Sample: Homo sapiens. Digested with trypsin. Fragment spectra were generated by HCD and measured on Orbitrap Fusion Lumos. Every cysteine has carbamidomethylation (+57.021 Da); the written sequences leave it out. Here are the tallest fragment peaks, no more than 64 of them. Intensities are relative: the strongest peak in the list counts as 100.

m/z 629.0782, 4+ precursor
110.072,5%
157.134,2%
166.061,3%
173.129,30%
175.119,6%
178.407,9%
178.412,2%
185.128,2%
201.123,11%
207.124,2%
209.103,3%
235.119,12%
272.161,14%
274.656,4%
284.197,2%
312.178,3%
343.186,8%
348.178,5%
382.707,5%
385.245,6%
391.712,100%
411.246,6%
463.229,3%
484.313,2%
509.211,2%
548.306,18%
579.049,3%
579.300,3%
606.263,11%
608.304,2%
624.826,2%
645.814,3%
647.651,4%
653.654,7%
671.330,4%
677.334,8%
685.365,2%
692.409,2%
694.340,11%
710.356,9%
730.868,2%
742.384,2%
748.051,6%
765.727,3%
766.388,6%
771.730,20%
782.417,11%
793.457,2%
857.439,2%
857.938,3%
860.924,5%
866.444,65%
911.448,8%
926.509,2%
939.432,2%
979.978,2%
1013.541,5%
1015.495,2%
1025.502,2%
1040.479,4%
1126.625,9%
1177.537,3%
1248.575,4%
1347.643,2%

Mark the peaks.
175.119 y1 +R, 312.178 y2 +H, 411.246 y3 +V, 548.306 y4 +H, 274.656 y4²⁺, 685.365 y5 +H, 343.186 y5²⁺, 782.417 y6 +P, 391.712 y6²⁺, 1025.502 y8 +QD, 645.814 y10²⁺ +HQ, 694.340 y11²⁺ +P, 463.229 y11³⁺, 860.924 y14²⁺ +GYL, 911.448 y15²⁺ +T, 979.978 y16²⁺ +H, 653.654 y16³⁺, 1015.495 y17²⁺ +A, 677.334 y17³⁺, 710.356 y18³⁺ +V, 748.051 y19³⁺ +L, 771.730 y20³⁺ +A, 579.049 y20⁴⁺, 201.123 b2 +SL, 272.161 b3 +A, 385.245 b4 +L, 484.313 b5 +V, 692.409 b7 +AH, 793.457 b8 +T, 1013.541 b10 +GY, 1126.625 b11 +L, 866.444 b16²⁺, 857.439 b16-H2O²⁺, 857.938 b16-NH3²⁺, 173.129 a2, 624.826 p-NH3⁴⁺, 157.134 int(LA-CO), 185.128 int(LA), 207.124 int(PH-CO), 209.103 int(AH), 235.119 int(PH), 284.197 int(ALV), 509.211 int(HQQD), 606.263 int(PHQQD), 608.304 int(PHHVH), 110.072 imm H, 579.300 y20⁴⁺+i

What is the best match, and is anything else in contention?
SLALVAHTGYLPHQQDPHHVHR 99%